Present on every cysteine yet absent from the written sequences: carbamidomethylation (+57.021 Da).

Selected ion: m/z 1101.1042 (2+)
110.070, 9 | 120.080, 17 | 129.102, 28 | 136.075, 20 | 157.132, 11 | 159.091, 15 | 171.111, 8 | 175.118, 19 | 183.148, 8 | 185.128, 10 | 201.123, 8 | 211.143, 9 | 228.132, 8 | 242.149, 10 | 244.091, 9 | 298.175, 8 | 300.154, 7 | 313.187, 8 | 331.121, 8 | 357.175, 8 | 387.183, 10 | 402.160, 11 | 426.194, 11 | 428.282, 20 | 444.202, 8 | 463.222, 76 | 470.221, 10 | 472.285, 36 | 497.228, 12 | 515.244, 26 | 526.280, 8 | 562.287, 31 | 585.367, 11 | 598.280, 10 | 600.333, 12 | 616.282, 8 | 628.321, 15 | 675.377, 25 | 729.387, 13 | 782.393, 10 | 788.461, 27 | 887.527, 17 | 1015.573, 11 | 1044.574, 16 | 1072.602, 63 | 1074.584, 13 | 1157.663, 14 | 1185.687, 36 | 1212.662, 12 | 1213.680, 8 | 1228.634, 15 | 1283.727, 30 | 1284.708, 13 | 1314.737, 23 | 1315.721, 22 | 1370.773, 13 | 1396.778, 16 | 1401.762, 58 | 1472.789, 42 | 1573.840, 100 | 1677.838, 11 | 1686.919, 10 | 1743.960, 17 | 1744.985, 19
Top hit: ALSDAGITASELGQVLLVGGSSR
P(correct): 0.90
PTMs: none; Chemical formula: C93H161N27O34; Error: +10.9 ppm; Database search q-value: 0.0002; Stretches of unproven order: A1-L2, S3-D4, G19-S22
What each peak is:
110.070, 9 ? | 120.080, 17 ? | 129.102, 28 ? | 136.075, 20 ? | 157.132, 11 a2 | 159.091, 15 ? | 171.111, 8 internal-GI | 175.118, 19 y1 | 183.148, 8 ? | 185.128, 10 b2 | 201.123, 8 internal-LS | 211.143, 9 ? | 228.132, 8 internal-QV | 242.149, 10 internal-AGI | 244.091, 9 internal-DAG | 298.175, 8 ? | 300.154, 7 internal-ELG | 313.187, 8 ? | 331.121, 8 internal-SDAG | 357.175, 8 internal-DAGI | 387.183, 10 b4 | 402.160, 11 ? | 426.194, 11 ? | 428.282, 20 ? | 444.202, 8 ? | 463.222, 76 y5 | 470.221, 10 ? | 472.285, 36 ? | 497.228, 12 b6-H2O | 515.244, 26 b6 | 526.280, 8 ? | 562.287, 31 y6 | 585.367, 11 ? | 598.280, 10 ? | 600.333, 12 a7 | 616.282, 8 ? | 628.321, 15 b7 | 675.377, 25 y7 | 729.387, 13 b8 | 782.393, 10 b9-H2O | 788.461, 27 y8 | 887.527, 17 y9 | 1015.573, 11 y10 | 1044.574, 16 ? | 1072.602, 63 y11 | 1074.584, 13 ? | 1157.663, 14 ? | 1185.687, 36 y12 | 1212.662, 12 ? | 1213.680, 8 ? | 1228.634, 15 ? | 1283.727, 30 ? | 1284.708, 13 ? | 1314.737, 23 y13 | 1315.721, 22 ? | 1370.773, 13 ? | 1396.778, 16 ? | 1401.762, 58 y14 | 1472.789, 42 y15 | 1573.840, 100 y16 | 1677.838, 11 ? | 1686.919, 10 y17 | 1743.960, 17 y18 | 1744.985, 19 ?

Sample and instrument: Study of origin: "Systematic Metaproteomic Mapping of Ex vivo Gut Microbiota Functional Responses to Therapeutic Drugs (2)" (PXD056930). Recorded for this sample: organism: human gut metagenome; material: feces (ex vivo cultured gut microbiota). The digesting enzyme was trypsin. Acquisition: HCD on Orbitrap Exploris 480.